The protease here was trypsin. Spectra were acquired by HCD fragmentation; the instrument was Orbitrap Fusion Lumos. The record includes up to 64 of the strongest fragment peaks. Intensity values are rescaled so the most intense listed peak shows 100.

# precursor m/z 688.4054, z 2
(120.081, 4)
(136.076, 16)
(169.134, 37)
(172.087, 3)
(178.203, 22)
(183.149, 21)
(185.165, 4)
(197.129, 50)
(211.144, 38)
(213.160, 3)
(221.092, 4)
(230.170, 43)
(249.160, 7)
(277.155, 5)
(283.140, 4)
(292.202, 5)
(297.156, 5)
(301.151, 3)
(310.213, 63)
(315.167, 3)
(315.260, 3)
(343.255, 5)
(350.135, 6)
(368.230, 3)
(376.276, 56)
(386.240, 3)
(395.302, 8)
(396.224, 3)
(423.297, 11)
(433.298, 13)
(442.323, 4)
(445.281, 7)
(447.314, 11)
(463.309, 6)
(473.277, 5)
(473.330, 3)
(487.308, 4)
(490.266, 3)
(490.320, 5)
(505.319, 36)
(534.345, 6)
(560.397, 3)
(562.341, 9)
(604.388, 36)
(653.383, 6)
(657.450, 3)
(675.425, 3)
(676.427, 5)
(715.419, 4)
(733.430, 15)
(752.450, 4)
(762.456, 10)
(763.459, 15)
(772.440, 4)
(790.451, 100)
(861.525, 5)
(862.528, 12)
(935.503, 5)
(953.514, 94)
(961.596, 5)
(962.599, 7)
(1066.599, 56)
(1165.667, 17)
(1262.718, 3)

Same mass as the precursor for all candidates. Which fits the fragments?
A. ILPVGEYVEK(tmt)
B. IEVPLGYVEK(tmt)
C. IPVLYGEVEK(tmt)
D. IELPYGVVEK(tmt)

C - IPVLYGEVEK(tmt).

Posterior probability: 0.99
Fragment ions: y5 (790.45), y6 (953.51), b3 (310.21), y7 (1066.60), y1 (376.28), int(PV) (197.13), cleaved tag (230.17), b2 (211.14), int(PV-CO) (169.13), y2 (505.32), y3 (604.39), a2 (183.15), y8 (1165.67), imm Y (136.08), y4 (733.43), b4 (423.30), a4 (395.30), int(LY-CO) (249.16), int(YGE) (350.14), b3-H2O (292.20), y6-H2O (935.50), int(PVLY) (473.28), int(LY) (277.16), int(VL-CO) (185.17), y5-H2O (772.44), y2-H2O (487.31), y4-H2O (715.42), int(YG) (221.09), int(VL) (213.16), y9 (1262.72)